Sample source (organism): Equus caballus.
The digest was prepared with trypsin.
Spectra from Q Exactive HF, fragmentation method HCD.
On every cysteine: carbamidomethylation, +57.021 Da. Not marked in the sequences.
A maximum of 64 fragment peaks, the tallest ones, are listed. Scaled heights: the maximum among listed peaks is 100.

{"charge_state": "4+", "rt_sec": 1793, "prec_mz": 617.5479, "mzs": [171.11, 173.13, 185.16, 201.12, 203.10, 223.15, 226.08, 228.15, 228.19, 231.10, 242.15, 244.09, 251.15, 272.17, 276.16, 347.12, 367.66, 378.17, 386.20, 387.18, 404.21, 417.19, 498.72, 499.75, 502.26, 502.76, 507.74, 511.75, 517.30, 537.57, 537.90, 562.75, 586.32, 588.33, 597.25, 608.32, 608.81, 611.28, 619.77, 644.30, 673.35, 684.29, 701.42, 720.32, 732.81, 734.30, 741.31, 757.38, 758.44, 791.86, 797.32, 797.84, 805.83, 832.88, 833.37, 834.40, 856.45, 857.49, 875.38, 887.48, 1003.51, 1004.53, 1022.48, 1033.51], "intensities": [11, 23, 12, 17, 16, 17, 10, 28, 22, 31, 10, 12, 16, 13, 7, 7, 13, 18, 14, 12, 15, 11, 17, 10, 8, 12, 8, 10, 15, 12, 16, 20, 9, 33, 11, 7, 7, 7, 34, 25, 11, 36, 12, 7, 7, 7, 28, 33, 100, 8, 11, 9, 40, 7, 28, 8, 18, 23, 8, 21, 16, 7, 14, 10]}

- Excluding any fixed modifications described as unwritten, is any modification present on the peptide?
  Nope.

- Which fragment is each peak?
  276.16 is y2 | 404.21 is y3 | 517.30 is y4 | 588.33 is y5 | 701.42 is y6 | 758.44 is y7 | 251.15 is b2 | 597.25 is b5 | 734.30 is b6 | 367.66 is b6 2+ | 833.37 is b7 | 417.19 is b7 2+ | 498.72 is b8 2+ | 562.75 is b9 2+ | 619.77 is b10 2+ | 684.29 is b11 2+ | 741.31 is b12 2+ | 805.83 is b13 2+ | 537.57 is b13 3+ | 386.20 is y3-H2O | 387.18 is y3-NH3 | 732.81 is b12-NH3 2+ | 797.32 is b13-NH3 2+ | 875.38 is b15-NH3 2+ | 223.15 is a2 | 171.11 is internal GL | 226.08 is internal NE-H2O | 242.15 is internal IQ | 244.09 is internal NE | 537.90 is b13 3+ isotope

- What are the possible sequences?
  {"HIDCAHVYQNENEVGLAIQEK": "very strong, 99%"}

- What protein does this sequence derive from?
  Aldo-keto reductase family 1 member B1 (AKR1B1, A0A3Q2HCD2), residues 75 to 95; number of other genes with the same peptide: 1.

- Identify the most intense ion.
  The signal at m/z 758.44 is annotated y7: the last 7 residues (GLAIQEK), charge 1+.

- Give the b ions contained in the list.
  b2, b5, b6, b7, b8, b9, b10, b11, b12 and b13.